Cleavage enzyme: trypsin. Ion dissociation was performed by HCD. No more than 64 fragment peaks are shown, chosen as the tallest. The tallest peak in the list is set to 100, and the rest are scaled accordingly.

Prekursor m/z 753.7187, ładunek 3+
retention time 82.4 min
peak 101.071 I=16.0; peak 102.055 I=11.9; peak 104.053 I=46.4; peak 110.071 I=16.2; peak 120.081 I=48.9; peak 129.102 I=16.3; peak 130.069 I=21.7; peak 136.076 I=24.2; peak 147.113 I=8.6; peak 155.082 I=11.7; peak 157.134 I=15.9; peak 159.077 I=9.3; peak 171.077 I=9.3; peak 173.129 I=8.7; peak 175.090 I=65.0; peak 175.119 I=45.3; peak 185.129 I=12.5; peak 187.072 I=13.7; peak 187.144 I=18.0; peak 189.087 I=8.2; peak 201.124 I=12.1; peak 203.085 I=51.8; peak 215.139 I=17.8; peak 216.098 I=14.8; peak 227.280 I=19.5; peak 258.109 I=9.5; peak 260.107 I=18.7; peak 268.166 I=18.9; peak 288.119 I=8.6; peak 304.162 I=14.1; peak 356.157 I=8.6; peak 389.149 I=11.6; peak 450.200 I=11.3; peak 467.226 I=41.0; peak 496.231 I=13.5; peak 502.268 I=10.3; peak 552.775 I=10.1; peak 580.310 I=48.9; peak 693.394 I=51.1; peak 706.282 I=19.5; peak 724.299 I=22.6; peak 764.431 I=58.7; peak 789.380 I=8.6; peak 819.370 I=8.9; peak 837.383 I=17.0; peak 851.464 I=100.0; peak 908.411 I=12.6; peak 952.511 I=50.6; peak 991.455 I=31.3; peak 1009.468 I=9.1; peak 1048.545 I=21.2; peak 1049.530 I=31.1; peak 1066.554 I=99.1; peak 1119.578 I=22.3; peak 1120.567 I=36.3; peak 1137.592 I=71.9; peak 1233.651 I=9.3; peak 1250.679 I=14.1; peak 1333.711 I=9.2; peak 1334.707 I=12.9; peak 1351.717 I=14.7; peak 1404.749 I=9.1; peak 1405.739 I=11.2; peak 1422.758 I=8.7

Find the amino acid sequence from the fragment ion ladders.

The precursor's neutral mass is 2258.134 Da, given m/z 753.7187 and charge 3+.

y series read C-terminus first; origin at water plus a proton (19.018):
y1 175.119: +156.101 = R
y2 304.162: +129.043 = E
y3 467.226: +163.064 = Y
y4 580.310: +113.084 = L/I
y5 693.394: +113.084 = L/I
y6 764.431: +71.037 = A
y7 851.464: +87.033 = S
y8 952.511: +101.047 = T
y9 1066.554: +114.043 = N
y10 1137.592: +71.038 = A
y11 1250.679: +113.087 = L/I
y12 1351.717: +101.038 = T
y13 1422.758: +71.041 = A
End of the y ladder to MH+: 836.38 = a gap (residues unknown)

b series from the N-terminal end, starting value H+ (1.007):
b2 203.085: +202.078 = possibly A + M, or C + V, or D + S, or T + T (order not shown)
b3 260.107: +57.022 = G
b4 389.149: +129.042 = E
b? 724.299: +335.150 = a gap (residues unknown)
b? 837.383: +113.084 = L/I
b? 908.411: +71.028 = A
b? 1009.468: +101.057 = T

Reading, N- to C-terminus: <gap 202.078>GE<gap 335.150>LATLANTSALLYER (unresolved stretches are given as masses). L stands for leucine or isoleucine, which have the same mass.

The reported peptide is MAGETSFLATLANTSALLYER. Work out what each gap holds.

202.078 = MA (calculated 202.078)
335.150 = TSF (calculated 335.148)
The whole peptide comes to 2258.125 Da, against 2258.134 measured.

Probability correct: 99%
Matched peaks: y7 at 851.464 | y9 at 1066.554 | y10 at 1137.592 | a2 at 175.090 | y6 at 764.431 | b2 at 203.085 | y5 at 693.394 | y8 at 952.511 | imm F at 120.081 | y4 at 580.310 | imm M at 104.053 | y1 at 175.119 | y3 at 467.226 | y10-17 at 1120.567 | b10-18 at 991.455 | y9-17 at 1049.530 | imm Y at 136.076 | b7 at 724.299 | y10-18 at 1119.578 | y9-18 at 1048.545 | b7-18 at 706.282 | b3 at 260.107 | internal TL-28 at 187.144 | internal TL at 215.139 | b8 at 837.383 | internal LA-28 at 157.134 | internal NT at 216.098 | y12 at 1351.717 | y2 at 304.162 | y11 at 1250.679 | internal GE at 187.072 | y12-17 at 1334.707 | b9 at 908.411 | internal LA at 185.129 | imm E at 102.055 | b4 at 389.149 | y3-17 at 450.200 | y13-17 at 1405.739 | internal AGE at 258.109 | internal SA at 159.077 | y11-17 at 1233.651 | internal TS-18 at 171.077 | y12-18 at 1333.711 | b10 at 1009.468 | y13-18 at 1404.749 | b8-18 at 819.370 | y13 at 1422.758 | internal GET at 288.119 | internal TS at 189.087